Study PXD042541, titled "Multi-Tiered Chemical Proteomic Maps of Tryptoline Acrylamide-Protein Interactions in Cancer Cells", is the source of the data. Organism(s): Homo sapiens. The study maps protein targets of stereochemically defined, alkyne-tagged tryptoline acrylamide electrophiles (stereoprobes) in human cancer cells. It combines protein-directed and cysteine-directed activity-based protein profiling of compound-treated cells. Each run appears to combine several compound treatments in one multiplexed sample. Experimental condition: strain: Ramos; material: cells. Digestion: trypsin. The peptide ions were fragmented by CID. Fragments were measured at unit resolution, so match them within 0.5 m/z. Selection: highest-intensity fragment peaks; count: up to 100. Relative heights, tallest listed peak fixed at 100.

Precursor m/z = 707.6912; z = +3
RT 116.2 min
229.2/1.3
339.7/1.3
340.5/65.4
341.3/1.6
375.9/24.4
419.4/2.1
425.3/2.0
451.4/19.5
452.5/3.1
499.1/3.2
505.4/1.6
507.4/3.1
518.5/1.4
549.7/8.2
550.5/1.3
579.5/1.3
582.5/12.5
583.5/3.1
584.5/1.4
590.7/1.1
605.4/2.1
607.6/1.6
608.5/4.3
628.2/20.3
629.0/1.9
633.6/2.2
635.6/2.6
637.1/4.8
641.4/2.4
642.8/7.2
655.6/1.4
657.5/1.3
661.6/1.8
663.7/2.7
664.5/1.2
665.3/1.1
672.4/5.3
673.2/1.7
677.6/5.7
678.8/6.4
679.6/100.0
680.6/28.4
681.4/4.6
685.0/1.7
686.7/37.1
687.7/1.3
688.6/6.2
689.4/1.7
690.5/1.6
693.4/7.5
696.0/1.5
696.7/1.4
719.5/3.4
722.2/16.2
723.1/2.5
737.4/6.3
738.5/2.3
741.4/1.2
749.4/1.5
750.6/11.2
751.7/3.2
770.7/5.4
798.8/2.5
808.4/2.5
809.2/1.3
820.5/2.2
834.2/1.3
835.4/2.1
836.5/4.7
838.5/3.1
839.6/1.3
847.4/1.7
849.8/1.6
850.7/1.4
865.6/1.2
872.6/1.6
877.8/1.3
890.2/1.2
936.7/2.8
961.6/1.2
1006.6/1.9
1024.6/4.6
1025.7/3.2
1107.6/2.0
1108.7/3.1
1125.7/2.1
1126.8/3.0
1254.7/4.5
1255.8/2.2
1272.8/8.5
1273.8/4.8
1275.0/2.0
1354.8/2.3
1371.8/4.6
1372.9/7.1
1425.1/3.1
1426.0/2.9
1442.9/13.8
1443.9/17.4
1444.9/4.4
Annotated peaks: 451.4: y1 +K[TMTpro] | 582.5: y2 +M | 679.6: y3 +P | 340.5: y3++ | 750.6: y4 +A | 375.9: y4++ | 499.1: y6++ +FV | 549.7: y7++ +T | 507.4: b4 | 608.5: b5 +T | 737.4: b6 +E | 838.5: b7 +T | 1024.6: b8 +W | 1125.7: b9 +T | 1272.8: b10 +F | 637.1: b10++ | 1371.8: b11 +V | 686.7: b11++ | 1442.9: b12 +A | 722.2: b12++ | 719.5: b6-H2O | 820.5: b7-H2O | 1107.6: b9-H2O | 1254.7: b10-H2O | 628.2: b10-H2O++ | 677.6: b11-H2O++ | 452.5: y1 iso1 | 583.5: y2 iso1 | 680.6: y3 iso1 | 738.5: b6 iso1 | 751.7: y4 iso1 | 839.6: b7 iso1 | 1025.7: b8 iso1 | 1255.8: b10-H2O iso1 | 1273.8: b10 iso1
Peptide matches:
* YDVETETWTFVAPMK[TMTpro] 99%
PTMs: a TMTpro tag on K15
Elemental formula: C92[13C]7H146N18[15N]2O29S
Monoisotopic mass: 2120.0461 Da
Mass error: +2.7 ppm
Share of listed intensity explained: 72%
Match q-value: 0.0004
Protein: Kelch-like ECH-associated protein 1 (KEAP1, Q14145)
Protein positions: 537-551
Stretches of unproven order: Y1-E4